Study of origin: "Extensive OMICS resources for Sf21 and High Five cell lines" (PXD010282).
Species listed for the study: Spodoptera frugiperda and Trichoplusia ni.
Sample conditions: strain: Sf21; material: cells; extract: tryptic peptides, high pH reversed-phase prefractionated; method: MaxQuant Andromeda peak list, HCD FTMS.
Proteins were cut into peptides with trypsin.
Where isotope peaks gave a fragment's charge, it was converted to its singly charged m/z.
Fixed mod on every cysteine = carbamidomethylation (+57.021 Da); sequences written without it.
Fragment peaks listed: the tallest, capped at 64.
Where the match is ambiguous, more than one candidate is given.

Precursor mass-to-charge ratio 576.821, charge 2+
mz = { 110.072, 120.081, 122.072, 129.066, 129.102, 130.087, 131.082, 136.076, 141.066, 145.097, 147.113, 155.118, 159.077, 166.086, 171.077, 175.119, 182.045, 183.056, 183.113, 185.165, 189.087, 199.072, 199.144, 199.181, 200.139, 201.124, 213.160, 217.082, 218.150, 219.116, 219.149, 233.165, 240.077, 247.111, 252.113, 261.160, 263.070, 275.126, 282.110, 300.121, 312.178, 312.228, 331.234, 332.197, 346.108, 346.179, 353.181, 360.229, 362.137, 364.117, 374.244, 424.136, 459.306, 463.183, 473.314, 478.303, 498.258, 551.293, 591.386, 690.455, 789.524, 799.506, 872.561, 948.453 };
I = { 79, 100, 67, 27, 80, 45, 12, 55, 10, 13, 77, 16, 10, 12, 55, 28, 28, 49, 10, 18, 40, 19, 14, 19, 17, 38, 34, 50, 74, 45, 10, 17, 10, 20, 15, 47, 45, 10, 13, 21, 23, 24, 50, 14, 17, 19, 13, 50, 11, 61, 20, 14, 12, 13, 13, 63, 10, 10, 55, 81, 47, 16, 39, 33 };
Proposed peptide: TDM[Oxidation]VVIFLAK
Certainty: near certain, 99%
Lower-ranked matches: none in contention
Modified residues: oxidation on M3
Chemical formula: C53H89N11O15S
Bonds covered: 8 of 9
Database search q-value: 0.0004
Precursor neutral mass: 1151.627 Da
Residues whose order the peaks leave open: T1-D2
Peaks accounted for:
120.081: Imm-F
129.102: y1-H2O
130.087: y1-NH3
147.113: y1
185.165: internal VI-CO
189.087: a2
199.072: b2-H2O
199.144: internal VV
200.139: y2-H2O
201.124: y2-NH3
213.160: internal VI
217.082: b2
218.150: y2
219.116: internal M[Oxidation]V-CO
233.165: internal IF-CO
247.111: internal M[Oxidation]V
261.160: internal IF
263.070: internal DM[Oxidation]
300.121: b3-CH4SO
312.228: internal VVI
331.234: y3
332.197: internal FLA
346.108: b3-H2O
346.179: internal M[Oxidation]VV
360.229: internal VIF
362.137: internal DM[Oxidation]V
364.117: b3
374.244: internal IFL
463.183: b4
473.314: internal VIFL
478.303: y4
498.258: b5-CH4SO
591.386: y5
690.455: y6
789.524: y7
872.561: y8-CH4SO